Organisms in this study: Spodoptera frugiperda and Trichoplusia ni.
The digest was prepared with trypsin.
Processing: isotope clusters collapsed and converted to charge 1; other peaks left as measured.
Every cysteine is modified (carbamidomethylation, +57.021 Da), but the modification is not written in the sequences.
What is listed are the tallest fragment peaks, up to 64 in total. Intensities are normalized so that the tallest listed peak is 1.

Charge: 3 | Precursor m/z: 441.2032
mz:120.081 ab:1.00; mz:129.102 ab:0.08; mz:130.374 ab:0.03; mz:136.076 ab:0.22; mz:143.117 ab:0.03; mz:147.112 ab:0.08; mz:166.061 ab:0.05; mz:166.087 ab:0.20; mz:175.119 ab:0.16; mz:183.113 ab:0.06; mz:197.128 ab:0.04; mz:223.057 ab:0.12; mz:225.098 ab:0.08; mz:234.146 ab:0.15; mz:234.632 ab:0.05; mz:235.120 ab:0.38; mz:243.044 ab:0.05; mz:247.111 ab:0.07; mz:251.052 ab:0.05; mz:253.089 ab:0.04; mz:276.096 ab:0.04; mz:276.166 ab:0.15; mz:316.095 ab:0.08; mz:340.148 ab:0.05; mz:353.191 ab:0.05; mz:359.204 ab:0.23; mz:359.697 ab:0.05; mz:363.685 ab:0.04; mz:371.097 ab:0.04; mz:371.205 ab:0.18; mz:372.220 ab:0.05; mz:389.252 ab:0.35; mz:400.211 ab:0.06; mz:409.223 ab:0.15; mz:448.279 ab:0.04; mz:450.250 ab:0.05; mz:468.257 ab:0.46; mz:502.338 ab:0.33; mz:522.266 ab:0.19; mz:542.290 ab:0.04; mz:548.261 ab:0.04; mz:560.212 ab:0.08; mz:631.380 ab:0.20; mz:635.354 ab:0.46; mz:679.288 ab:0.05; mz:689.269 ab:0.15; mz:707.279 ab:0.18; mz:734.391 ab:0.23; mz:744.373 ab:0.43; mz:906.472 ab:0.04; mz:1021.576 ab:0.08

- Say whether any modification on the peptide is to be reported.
  No, none.

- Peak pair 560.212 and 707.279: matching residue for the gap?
  A gap of 147.067 fits phenylalanine (F), residue mass 147.068.

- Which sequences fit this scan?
  YDHGSFFPHSK - 99%

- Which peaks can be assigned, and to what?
  147.11 (y1) | 234.15 (y2) | 371.21 (y3) | 468.26 (y4) | 234.63 (y4^2) | 560.21 (b5) | 707.28 (b6) | 129.10 (y1-H2O) | 353.19 (y3-H2O) | 450.25 (y4-H2O) | 689.27 (b6-H2O) | 679.29 (a6) | 225.10 (HS internal) | 235.12 (PH internal) | 120.08 (immonium F) | 136.08 (immonium Y)